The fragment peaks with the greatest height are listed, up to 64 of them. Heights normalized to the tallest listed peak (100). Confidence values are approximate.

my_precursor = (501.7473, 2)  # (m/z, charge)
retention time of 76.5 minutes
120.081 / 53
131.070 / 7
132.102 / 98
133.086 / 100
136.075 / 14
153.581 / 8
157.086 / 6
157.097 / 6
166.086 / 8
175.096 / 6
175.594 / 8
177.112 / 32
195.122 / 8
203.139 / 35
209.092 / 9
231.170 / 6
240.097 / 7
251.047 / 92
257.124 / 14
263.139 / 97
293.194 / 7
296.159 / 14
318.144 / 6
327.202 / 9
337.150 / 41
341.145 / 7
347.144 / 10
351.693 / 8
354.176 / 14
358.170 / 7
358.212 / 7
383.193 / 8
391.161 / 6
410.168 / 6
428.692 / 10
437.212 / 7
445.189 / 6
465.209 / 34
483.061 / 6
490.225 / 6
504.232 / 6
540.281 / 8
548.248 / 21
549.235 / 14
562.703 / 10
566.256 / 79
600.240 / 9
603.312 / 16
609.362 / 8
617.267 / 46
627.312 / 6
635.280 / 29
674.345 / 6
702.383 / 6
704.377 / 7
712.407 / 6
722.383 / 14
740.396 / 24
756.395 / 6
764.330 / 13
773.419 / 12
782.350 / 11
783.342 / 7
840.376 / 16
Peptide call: (pyro)-QPQQTSFAL
Posterior probability: 99%
Other candidates: none in contention
Mass error: -1.8 ppm | Explained intensity: 37% | Measured neutral mass: 1001.480 Da | Stretches of unproven order: Q1-P2, S6-F7
Annotation: 132.102 is y1, 203.139 is y2, 209.092 is b2, 337.150 is b3, 465.209 is b4, 566.256 is b5, 548.248 is b5-H2O, 549.235 is b5-NH3, 635.280 is b6-H2O, 782.350 is b7-H2O, 437.212 is a4, 354.176 is PQQ internal, 358.170 is QQT internal, 120.081 is immonium F

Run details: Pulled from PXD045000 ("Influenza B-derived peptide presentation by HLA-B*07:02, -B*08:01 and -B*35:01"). Sample organism: Homo sapiens. Experimental condition: strain: C1R.B*07:02; material: B-lymphoblastoid cells; genotype: transfected with HLA-B*07:02; treatment: uninfected; extract: HLA class I peptides immunopurified with W6/32 antibody; fraction: pool 7. Measurement was carried out with no protease digestion. For these measurements the instrument was Q Exactive.